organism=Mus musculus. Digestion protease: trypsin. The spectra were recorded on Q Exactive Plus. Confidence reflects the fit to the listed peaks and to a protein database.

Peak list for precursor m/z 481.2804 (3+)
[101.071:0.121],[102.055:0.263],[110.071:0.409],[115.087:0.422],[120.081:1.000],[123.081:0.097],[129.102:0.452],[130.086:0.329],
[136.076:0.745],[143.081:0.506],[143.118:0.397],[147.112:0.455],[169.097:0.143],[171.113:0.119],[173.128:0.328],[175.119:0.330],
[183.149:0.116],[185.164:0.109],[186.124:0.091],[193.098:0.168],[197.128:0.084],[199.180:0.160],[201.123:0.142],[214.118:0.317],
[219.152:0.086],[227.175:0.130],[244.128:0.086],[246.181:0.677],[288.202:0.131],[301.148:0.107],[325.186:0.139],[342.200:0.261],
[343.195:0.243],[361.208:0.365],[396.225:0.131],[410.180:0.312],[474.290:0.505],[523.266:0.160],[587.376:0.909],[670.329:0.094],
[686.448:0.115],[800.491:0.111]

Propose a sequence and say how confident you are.
AAAVSLENVLLDVK (prob. 99%)

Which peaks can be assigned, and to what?
102.06 is immonium E, 115.09 is a2, 129.10 is y1-H2O, 130.09 is y1-NH3, 143.08 is b2, 143.12 is int. AV-CO, 147.11 is y1, 171.11 is int. AV, 173.13 is int. SL-CO, 186.12 is a3, 199.18 is int. LL-CO, 201.12 is int. SL, 214.12 is b3, 227.18 is int. LL, 246.18 is y2, 342.20 is int. LLD, 343.20 is y3-H2O, 361.21 is y3, 474.29 is y4, 587.38 is y5, 686.45 is y6, 800.49 is y7

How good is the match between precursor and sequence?
theoretical_mz=481.2802; error=+0.4 ppm.

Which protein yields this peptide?
Formin-like protein 2 (Fmnl2, A2APV2), residues 890 to 903; number of other genes with the same peptide: 1.

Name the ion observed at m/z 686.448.
mz=686.448; ion=y6; description=the last 6 residues (VLLDVK), charge 1+